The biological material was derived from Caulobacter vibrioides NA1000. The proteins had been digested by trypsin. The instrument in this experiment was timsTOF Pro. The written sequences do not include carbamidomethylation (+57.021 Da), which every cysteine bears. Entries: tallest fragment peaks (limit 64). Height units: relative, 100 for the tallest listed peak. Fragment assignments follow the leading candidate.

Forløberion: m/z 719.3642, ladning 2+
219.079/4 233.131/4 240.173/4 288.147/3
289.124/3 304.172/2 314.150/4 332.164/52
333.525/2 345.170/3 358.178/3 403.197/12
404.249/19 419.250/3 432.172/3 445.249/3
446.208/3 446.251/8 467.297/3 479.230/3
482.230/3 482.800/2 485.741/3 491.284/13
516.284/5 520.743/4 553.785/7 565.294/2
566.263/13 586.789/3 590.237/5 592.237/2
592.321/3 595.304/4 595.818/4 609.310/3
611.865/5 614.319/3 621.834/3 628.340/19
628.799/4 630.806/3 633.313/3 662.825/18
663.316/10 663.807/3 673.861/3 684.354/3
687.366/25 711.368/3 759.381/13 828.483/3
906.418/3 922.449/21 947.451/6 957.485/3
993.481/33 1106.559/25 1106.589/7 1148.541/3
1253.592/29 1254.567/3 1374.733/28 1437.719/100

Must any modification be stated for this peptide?
Yes. The peptide carries the following: oxidation on M3.

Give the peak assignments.
404.249 -> y4 | 491.284 -> y5 | 628.340 -> y6 | 759.381 -> y7 | 922.449 -> y8 | 993.481 -> y9 | 1106.559 -> y10 | 553.785 -> y10^2 | 1253.592 -> y11 | 662.825 -> y12^2 | 332.164 -> b3 | 445.249 -> b4 | 516.284 -> b5 | 947.451 -> b8 | 314.150 -> b3-H2O | 304.172 -> a3 | 687.366 -> precursor-CH4SO^2 | 1437.719 -> precursor | 219.079 -> AM[+15.9949] internal | 432.172 -> YMH internal | 479.230 -> IAYM internal

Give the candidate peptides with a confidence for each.
#1 IAM[+15.9949]IAYMHSLGSK, 99%

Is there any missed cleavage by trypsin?
None were missed.

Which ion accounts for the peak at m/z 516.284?
What appears at m/z 516.284 is b5, namely the first 5 residues (IAMIA), charge 1+.

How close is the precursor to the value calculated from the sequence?
The deviation from the calculated m/z of 719.3651 is -1.2 ppm.

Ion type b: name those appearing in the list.
b3, b4, b5 and b8.